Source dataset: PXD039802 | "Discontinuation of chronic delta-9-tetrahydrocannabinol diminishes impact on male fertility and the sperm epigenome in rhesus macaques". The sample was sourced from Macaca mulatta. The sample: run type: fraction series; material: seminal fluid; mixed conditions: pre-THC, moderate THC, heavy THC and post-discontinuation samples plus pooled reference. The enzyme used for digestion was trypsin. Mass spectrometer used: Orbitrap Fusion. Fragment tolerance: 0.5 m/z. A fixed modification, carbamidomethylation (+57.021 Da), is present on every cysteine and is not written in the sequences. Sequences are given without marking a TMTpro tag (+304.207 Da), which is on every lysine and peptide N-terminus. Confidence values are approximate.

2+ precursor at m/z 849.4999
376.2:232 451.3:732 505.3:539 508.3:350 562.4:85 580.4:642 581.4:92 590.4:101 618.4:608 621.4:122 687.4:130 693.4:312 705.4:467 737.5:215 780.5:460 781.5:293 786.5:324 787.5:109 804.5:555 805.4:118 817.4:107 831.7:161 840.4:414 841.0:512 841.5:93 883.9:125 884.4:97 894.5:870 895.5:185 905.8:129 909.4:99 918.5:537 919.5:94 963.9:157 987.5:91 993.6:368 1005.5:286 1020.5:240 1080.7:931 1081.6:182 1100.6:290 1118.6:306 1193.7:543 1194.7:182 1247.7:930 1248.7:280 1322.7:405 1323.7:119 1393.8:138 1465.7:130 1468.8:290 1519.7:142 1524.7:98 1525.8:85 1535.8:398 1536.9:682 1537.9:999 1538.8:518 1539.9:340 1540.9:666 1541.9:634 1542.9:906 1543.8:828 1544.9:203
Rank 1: AELSVNSLEK, 0.99
Mods: only the fixed ones
Calculated monoisotopic mass: 1696.9856 Da
Cleavages seen: 9 of 9
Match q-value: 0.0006
From protein: Pro-cathepsin H (CTSH, F6R7P5)
Residues: 23-32
Organism: Macaca mulatta
Observed mass: 1696.985 Da
Peptide ends: one end was not made by the enzyme
Peak identities: 376.2 b1+; 451.3 y1+; 505.3 b2+; 562.4 y2-H2O+; 580.4 y2+; 581.4 y2+ isotope; 590.4 a3+; 618.4 b3+; 687.4 b4-H2O+; 693.4 y3+; 705.4 b4+; 780.5 y4+; 781.5 y4+ isotope; 786.5 b5-H2O+; 787.5 b5-H2O+ isotope; 804.5 b5+; 805.4 b5+ isotope; 840.4 p-H2O++; 894.5 y5+; 895.5 y5+ isotope; 918.5 b6+; 919.5 b6+ isotope; 987.5 b7-H2O+; 993.6 y6+; 1005.5 b7+; 1080.7 y7+; 1081.6 y7+ isotope; 1100.6 b8-H2O+; 1118.6 b8+; 1193.7 y8+; 1194.7 y8+ isotope; 1247.7 b9+; 1248.7 b9+ isotope; 1322.7 y9+; 1323.7 y9+ isotope